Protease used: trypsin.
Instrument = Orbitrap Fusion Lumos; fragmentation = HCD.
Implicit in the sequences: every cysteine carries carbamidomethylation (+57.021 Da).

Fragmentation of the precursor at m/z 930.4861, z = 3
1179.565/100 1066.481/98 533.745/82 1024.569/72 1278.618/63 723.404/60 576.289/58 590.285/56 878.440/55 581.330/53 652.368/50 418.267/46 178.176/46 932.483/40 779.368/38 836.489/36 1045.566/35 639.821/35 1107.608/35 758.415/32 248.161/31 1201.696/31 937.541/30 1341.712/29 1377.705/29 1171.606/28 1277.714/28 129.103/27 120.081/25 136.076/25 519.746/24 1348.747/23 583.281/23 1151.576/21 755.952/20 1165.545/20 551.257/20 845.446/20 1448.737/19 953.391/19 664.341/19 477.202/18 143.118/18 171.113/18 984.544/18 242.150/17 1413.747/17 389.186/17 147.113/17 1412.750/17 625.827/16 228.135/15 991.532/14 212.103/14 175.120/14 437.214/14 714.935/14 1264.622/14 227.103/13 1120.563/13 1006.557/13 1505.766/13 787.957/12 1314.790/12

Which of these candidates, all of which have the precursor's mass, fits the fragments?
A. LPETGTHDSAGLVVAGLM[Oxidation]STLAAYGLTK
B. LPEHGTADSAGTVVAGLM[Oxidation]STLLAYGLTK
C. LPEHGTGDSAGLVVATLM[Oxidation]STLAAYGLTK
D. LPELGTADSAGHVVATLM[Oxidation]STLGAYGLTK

A, that is, LPETGTHDSAGLVVAGLM[Oxidation]STLAAYGLTK.

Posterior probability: 0.99
Peaks accounted for:
129.103 → y1-H2O
136.076 → immonium Y
143.118 → internal-GL-CO
147.113 → y1
171.113 → internal-GL
227.103 → internal-PE
228.135 → internal-VAG
242.150 → internal-AGL
248.161 → y2
389.186 → internal-AGLM[Oxidation]
418.267 → y4
533.745 → b11 2+
581.330 → y5
590.285 → b12 2+
639.821 → b13 2+
652.368 → y6
723.404 → y7
836.489 → y8
937.541 → y9
1006.557 → y10-H2O
1024.569 → y10
1066.481 → b11
1107.608 → y11-CH4SO
1151.576 → a12
1171.606 → y11
1179.565 → b12
1277.714 → y13-CH4SO
1341.712 → y13
1348.747 → y14-CH4SO
1377.705 → b14
1412.750 → y14
1413.747 → y14 M+1
1448.737 → b15
1505.766 → b16